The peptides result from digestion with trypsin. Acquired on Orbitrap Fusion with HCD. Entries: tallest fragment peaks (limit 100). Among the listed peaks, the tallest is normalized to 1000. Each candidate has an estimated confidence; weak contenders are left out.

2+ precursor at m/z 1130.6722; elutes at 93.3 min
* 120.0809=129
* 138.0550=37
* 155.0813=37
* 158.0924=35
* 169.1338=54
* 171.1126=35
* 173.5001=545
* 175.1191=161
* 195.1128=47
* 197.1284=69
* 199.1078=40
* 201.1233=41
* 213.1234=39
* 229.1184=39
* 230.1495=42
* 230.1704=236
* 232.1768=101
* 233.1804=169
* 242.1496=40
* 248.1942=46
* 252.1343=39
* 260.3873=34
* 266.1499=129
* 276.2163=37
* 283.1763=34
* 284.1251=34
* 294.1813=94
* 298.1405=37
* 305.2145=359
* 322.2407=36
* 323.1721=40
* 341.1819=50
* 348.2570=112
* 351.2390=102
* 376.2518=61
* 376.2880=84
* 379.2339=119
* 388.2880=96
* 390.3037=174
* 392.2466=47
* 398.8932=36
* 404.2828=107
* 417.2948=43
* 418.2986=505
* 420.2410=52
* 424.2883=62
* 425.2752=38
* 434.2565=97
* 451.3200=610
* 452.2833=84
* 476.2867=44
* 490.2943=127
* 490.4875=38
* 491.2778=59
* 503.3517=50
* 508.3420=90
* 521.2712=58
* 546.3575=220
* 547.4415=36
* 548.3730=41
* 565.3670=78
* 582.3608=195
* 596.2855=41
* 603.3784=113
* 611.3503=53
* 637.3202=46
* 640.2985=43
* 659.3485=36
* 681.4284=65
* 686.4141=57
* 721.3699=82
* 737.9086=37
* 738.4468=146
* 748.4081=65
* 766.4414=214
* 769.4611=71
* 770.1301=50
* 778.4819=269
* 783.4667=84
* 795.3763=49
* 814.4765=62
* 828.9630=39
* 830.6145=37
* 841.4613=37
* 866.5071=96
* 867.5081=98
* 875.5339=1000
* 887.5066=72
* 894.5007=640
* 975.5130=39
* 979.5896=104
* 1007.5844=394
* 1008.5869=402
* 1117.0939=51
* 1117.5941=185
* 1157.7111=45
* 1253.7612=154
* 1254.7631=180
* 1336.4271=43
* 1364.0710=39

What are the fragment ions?
  875.5339 y5
  894.5007 b5
  451.3200 y1
  418.2986 b1
  1008.5869 b6 13C
  1007.5844 b6
  305.2145 whole tag
  778.4819 y4
  546.3575 b2
  766.4414 b4
  582.3608 y2
  1254.7631 y9 13C
  390.3037 a1
  1253.7612 y9
  738.4468 a4
  266.1499 int. PPA
  379.2339 int. LPPA
  603.3784 b3
  979.5896 a6
  867.5081 a5 13C
  866.5071 a5
  294.1813 int. PPV
  681.4284 y3
  476.2867 int. PPALP

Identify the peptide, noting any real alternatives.
[TMTpro]-LQGYQLPPALPPVMK[TMTpro], probability 99%

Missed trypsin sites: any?
None present.

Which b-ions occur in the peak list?
b1, b2, b3, b4, b5 and b6.